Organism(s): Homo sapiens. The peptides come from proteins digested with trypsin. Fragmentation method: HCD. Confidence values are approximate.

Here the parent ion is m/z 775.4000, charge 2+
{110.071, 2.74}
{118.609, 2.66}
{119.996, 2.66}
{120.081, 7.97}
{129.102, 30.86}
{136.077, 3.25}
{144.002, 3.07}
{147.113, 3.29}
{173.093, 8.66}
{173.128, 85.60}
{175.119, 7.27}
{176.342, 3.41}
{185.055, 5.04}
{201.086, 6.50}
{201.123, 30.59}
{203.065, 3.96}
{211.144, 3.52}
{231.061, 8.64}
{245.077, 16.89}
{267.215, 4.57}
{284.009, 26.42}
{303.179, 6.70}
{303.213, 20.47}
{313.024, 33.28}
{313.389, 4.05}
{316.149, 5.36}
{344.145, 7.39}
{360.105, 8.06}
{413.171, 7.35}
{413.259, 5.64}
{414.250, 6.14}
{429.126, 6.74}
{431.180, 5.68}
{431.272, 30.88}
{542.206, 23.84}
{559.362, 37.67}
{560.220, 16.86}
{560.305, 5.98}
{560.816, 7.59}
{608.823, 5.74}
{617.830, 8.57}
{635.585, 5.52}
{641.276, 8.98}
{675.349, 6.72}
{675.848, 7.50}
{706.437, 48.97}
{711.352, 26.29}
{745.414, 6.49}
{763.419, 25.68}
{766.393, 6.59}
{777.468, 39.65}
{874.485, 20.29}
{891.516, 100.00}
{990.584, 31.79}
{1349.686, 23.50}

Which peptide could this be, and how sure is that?
SLDDEVNAFKQRK (prob. 99%)

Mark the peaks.
120.081 [F immonium]; 129.102 [y1-H2O]; 147.113 [y1]; 173.128 [a2]; 201.123 [b2]; 203.065 [DD-CO internal]; 231.061 [DD internal]; 245.077 [DE internal]; 303.213 [y2]; 316.149 [b3]; 344.145 [LDD internal]; 360.105 [DDE internal]; 413.171 [b4-H2O]; 413.259 [y3-H2O]; 414.250 [y3-NH3]; 431.180 [b4]; 431.272 [y3]; 542.206 [b5-H2O]; 559.362 [y4]; 560.220 [b5]; 608.823 [y10-H2O++]; 617.830 [y10++]; 641.276 [b6-H2O]; 675.349 [y11++]; 675.848 [y11++ isotope]; 706.437 [y5]; 766.393 [parent-H2O++]; 777.468 [y6]; 874.485 [y7-NH3]; 891.516 [y7]; 990.584 [y8]; 1349.686 [y11]

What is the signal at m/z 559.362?
The ion y4 accounts for m/z 559.362: the last 4 residues (KQRK), charge 1+.

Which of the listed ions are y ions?
y1, y2, y3, y4, y5, y6, y7, y8, y10 and y11.

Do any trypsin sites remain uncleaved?
Missed cleavages: 2; C-terminal to K10 and R12.

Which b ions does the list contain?
b2, b3, b4 and b5.